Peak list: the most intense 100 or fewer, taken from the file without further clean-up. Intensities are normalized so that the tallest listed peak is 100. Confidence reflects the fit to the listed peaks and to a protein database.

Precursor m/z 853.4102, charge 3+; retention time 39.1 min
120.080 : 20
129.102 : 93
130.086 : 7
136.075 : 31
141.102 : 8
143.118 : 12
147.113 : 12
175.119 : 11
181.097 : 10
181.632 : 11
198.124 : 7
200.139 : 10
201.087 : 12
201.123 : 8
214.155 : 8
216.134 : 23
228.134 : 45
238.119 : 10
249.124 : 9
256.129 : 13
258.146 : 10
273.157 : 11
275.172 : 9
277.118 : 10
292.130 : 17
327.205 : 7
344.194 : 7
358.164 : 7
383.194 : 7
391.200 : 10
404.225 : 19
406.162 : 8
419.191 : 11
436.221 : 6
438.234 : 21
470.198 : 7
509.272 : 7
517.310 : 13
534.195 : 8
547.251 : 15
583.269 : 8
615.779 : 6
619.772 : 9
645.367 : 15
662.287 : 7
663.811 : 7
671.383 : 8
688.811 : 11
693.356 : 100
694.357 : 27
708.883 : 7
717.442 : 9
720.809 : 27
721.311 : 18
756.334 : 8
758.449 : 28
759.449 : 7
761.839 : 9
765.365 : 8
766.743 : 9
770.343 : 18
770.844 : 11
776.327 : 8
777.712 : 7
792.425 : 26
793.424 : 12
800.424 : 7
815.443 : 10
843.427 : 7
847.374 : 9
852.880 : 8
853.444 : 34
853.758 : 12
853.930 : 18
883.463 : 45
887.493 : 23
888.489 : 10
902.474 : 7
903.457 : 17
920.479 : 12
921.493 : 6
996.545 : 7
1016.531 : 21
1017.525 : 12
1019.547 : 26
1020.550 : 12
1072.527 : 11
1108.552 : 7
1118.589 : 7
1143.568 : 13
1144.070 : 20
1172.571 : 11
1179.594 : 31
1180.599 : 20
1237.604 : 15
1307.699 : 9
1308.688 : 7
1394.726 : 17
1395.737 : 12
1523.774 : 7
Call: DRM[+15.9949]DKNASTFEEVVQVPSAYQK
P(correct): 0.99
Elemental formula: C109H172N30O39S
Calculated monoisotopic mass: 2557.2119 Da
Precursor error: -1.2 ppm
Intensity explained: 44%
Protein match: Src substrate cortactin (Cttn, Q60598)
Residues: 315-336
Organism: Mus musculus
Observed mass: 2557.209 Da
Ion assignments: 120.080 -> imm F | 129.102 -> y1-H2O+ | 130.086 -> y1-NH3+ | 136.075 -> imm Y | 147.113 -> y1+ | 201.087 -> b3-H2O++ | 238.119 -> internal PSA-H2O | 256.129 -> internal PSA | 258.146 -> y2-NH3+ | 275.172 -> y2+ | 327.205 -> internal VVQ | 406.162 -> internal FEE | 419.191 -> internal PSAY | 438.234 -> y3+ | 470.198 -> b4-CH4SO+ | 509.272 -> y4+ | 534.195 -> b4+ | 547.251 -> internal PSAYQ | 662.287 -> b5+ | 693.356 -> y6+ | 694.357 -> y6+ 13C | 720.809 -> b12++ | 721.311 -> b12++ 13C | 761.839 -> b13-NH3++ | 770.343 -> b13++ | 770.844 -> b13++ 13C | 776.327 -> b6+ | 792.425 -> y7+ | 793.424 -> y7+ 13C | 847.374 -> b7+ | 902.474 -> y8-H2O+ | 903.457 -> y8-NH3+ | 920.479 -> y8+ | 1019.547 -> y9+ | 1020.550 -> y9+ 13C | 1523.774 -> y13+

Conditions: Sample from Mus musculus. Sample details: material: keratinocytes; genotype: Cre-inducible TurboID-MAP3K1 transgenic. Proteins were cut into peptides with trypsin. Data were collected with HCD fragmentation on Orbitrap Eclipse.